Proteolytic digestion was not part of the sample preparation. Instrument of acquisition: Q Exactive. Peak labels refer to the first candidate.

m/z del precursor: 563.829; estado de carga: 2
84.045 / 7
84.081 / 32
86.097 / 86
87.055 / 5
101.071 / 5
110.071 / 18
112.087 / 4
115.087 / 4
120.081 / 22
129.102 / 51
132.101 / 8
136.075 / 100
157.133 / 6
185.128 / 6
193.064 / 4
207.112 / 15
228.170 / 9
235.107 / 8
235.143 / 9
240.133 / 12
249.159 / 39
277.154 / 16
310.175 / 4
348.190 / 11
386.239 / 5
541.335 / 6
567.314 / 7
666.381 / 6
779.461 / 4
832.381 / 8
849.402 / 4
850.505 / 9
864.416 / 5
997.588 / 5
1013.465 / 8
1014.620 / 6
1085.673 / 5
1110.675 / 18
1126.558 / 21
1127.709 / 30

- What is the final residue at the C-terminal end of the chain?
  Tyrosine, i.e. Y.

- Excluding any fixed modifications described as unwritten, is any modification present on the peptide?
  Negative.

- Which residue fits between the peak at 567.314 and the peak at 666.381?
  The residue matching the gap of 99.067 is valine (V), residue mass 99.068.

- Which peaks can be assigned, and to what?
  310.175 is y2 +KY, 567.314 is y4 +KE, 666.381 is y5 +V, 779.461 is y6 +I, 850.505 is y7 +A, 277.154 is b2 +IY, 348.190 is b3 +A, 249.159 is a2, 157.133 is int AI-CO, 185.128 is int AI, 207.112 is int YA-CO, 228.170 is int VK, 235.107 is int YA, 386.239 is int KEK, 84.045 is Imm-E-H2O, 84.081 is Imm-K-NH3, 86.097 is Imm-L/I, 136.075 is Imm-Y

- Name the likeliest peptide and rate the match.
  IYAIVKEKY 99%

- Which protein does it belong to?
  Emopamil-binding protein-like (EBPL, Q9BY08), residues 117 to 125.

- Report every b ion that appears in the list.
  b2 and b3.